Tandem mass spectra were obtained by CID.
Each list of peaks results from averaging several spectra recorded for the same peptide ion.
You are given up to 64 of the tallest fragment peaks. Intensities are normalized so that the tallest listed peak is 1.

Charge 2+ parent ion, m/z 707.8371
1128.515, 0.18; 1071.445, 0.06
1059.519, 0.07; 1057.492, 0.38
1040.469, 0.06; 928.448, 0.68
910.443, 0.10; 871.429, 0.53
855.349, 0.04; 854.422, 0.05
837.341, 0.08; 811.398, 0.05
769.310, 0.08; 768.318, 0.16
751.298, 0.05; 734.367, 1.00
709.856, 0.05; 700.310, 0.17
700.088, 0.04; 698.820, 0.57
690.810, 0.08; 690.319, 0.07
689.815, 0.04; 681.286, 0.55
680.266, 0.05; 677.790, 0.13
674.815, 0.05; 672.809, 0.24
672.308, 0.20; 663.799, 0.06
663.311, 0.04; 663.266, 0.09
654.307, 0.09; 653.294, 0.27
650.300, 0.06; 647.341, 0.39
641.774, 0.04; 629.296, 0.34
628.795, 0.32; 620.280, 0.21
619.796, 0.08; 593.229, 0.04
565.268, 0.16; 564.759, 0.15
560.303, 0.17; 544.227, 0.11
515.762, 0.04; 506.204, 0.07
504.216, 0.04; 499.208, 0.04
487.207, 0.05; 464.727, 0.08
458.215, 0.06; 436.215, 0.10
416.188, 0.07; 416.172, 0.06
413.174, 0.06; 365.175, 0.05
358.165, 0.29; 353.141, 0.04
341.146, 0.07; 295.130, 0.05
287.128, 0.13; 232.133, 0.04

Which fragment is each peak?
{"734.367": "y7", "928.448": "y9", "698.820": "p-H2O++", "681.286": "b7", "871.429": "y8", "647.341": "y6", "1057.492": "y10", "629.296": "y12++ M+1", "628.795": "y12++", "358.165": "b4", "653.294": "a7", "672.809": "y13++ M+1", "620.280": "y12-NH3++", "672.308": "y13++", "1128.515": "y11", "560.303": "y5", "565.268": "y11++ M+1", "768.318": "b8", "564.759": "y11++", "287.128": "b3", "544.227": "b6", "436.215": "y8++", "910.443": "y9-H2O", "663.266": "b7-H2O", "654.307": "a7 M+1", "837.341": "b9-H2O", "464.727": "y9++", "769.310": "b8 M+1", "619.796": "y12-H2O++", "341.146": "b7++", "1040.469": "y10-NH3", "413.174": "int. HSST", "416.172": "int. SQAE", "663.799": "y13-NH3++", "487.207": "b5", "751.298": "b8-NH3", "663.311": "y13-H2O++", "855.349": "b9", "232.133": "y2"}

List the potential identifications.
ASQAEGHSSTNLGR - 99%

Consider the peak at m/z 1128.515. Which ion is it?
m/z 1128.515 = y11; the last 11 residues (AEGHSSTNLGR), charge 1+.

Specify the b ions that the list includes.
b3, b4, b5, b6, b7, b8 and b9.